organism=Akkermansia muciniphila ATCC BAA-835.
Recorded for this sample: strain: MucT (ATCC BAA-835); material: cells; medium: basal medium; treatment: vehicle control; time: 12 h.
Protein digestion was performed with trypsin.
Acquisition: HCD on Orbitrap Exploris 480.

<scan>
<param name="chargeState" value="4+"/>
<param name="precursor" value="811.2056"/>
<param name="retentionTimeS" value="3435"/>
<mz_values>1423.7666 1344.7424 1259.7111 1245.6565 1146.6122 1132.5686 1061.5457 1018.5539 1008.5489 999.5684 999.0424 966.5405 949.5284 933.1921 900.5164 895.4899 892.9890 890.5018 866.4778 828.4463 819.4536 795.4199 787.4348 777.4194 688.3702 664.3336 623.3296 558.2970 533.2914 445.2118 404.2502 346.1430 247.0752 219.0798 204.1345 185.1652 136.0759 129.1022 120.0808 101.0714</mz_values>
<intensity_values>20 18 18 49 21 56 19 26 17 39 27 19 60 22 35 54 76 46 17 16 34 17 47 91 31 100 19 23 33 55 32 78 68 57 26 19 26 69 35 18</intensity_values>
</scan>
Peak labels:
- imm(Q), 101.07
- imm(F), 120.08
- y1-18, 129.10
- imm(Y), 136.08
- y2, 204.13
- a2, 219.08
- b2, 247.08
- b3, 346.14
- y4, 404.25
- b4, 445.21
- y5, 533.29
- b5, 558.30
- b11(2+), 623.33
- y6, 664.33
- internal PYKDAL, 688.37
- y7, 777.42
- y14(2+), 819.45
- y8, 890.50
- y15(2+), 892.99
- y23(3+), 895.49
- y24(3+), 933.19
- y16(2+), 949.53
- y9, 1018.55
- b9, 1061.55
- b10, 1132.57
- y10, 1146.61
- b11, 1245.66
- y11, 1259.71
- b12, 1344.74
Proposed sequence: DMVVLPYKDALVLFSKYLQQLIMESLGK
Posterior probability: 90%
Molecular formula: C151H245N33O41S2
Monoisotopic mass: 3240.7542 Da
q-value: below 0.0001
Protein match: Glucose-6-phosphate isomerase (pgi, B2UNS2)
Protein's organism: Akkermansia muciniphila